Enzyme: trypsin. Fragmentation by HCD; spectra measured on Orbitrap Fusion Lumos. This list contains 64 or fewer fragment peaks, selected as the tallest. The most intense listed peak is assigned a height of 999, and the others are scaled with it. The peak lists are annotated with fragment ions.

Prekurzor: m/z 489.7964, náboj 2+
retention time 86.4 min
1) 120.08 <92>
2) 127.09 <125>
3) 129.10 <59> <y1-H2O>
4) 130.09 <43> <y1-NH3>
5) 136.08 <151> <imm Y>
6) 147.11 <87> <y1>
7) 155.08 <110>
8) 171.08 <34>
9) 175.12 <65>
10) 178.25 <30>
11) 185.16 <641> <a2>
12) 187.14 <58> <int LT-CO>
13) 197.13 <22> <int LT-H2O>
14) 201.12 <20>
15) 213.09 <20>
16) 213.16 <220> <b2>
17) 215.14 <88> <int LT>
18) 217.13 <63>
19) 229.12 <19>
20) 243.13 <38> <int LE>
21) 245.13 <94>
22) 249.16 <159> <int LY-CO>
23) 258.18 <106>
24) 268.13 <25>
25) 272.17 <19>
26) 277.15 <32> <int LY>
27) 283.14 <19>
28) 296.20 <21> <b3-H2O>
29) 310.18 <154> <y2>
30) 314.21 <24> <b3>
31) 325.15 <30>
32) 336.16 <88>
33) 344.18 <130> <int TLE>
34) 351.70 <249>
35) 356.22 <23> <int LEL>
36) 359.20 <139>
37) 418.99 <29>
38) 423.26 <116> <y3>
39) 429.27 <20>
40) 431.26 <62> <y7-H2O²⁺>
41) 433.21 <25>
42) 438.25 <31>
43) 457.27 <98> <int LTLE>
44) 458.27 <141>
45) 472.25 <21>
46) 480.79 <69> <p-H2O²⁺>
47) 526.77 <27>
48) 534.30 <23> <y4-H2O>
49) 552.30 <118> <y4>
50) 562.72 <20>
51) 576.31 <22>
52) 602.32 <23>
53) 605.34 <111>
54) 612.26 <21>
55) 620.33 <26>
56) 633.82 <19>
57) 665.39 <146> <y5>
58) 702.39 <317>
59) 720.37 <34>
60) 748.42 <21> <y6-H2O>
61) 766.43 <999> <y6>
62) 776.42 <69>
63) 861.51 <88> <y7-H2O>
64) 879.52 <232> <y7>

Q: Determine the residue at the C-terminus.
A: K (lysine).

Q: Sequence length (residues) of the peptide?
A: 8 amino acid residues.

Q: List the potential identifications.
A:
1. VLTLELYK [0.99]

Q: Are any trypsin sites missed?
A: There are none.

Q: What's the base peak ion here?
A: m/z 766.43: y6, the last 6 residues (TLELYK), charge 1+.